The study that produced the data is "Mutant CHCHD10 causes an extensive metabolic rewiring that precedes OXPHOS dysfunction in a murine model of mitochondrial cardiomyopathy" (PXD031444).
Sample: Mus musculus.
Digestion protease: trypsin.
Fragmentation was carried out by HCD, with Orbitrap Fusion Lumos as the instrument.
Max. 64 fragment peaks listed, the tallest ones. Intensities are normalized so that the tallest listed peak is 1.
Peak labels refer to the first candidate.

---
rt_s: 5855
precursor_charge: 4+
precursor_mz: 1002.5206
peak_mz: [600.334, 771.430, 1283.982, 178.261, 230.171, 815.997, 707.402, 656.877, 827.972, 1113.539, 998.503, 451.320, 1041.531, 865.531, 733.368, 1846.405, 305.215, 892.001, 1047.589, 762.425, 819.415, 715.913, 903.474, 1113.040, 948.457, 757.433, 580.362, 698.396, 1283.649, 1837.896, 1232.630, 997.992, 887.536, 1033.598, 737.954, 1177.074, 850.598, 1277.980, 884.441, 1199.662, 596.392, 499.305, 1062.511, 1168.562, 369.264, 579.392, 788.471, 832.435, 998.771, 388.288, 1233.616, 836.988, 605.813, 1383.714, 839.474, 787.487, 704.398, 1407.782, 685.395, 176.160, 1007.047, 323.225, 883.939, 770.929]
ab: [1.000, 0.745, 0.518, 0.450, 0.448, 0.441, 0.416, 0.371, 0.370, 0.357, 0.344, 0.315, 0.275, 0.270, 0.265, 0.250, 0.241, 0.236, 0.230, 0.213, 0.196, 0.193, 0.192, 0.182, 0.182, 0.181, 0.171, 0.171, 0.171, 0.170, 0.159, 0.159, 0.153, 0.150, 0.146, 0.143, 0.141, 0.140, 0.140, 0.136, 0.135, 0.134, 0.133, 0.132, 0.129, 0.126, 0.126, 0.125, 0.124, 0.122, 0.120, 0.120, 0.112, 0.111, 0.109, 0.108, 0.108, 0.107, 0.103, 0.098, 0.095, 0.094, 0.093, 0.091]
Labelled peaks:
451.320	y1
580.362	y2
605.813	y7++
819.415	y11++
883.939	y12++
948.457	y13++
997.992	y14++
1062.511	y15++
1113.040	y16++
1177.074	y17++
1233.616	y18++
369.264	b1++
499.305	b3++
1199.662	b5
600.334	b5++
656.877	b6++
707.402	b7++
771.430	b8++
827.972	b9++
892.001	b10++
1007.047	b12++
762.425	y4-H2O
1168.562	y17-NH3++
698.396	b7-H2O++
1047.589	b13-H2O++
305.215	cleaved tag
884.441	y12++ isotope
1113.539	y16++ isotope
Interpretation: [TMTpro]-K[TMTpro]MESDLTQLQTEVEEAVQEC[Carbamidomethyl]RNAEEK[TMTpro]
Assignment confidence: 0.99
Formula: C149[13C]21H283N39[15N]6O60S2
Monoisotopic mass: 4006.0445 Da
Error: +2.2 ppm
Share of listed intensity explained: 50%
Bonds covered: 16 of 25
Protein's organism: Mus musculus
Order not fixed by the main ion series: M2-E3, S4-D5, A16-E19, C20-E24
Probable co-eluting peptide: [TMTpro]-LK[TMTpro]PPFPADVGVFGC[Carbamidomethyl]PTTVANVETVAVSPTIC[Carbamidomethyl]R [z=4] - y6 733.368, y7 832.435, b2 850.598, y8 903.474, y11 1232.630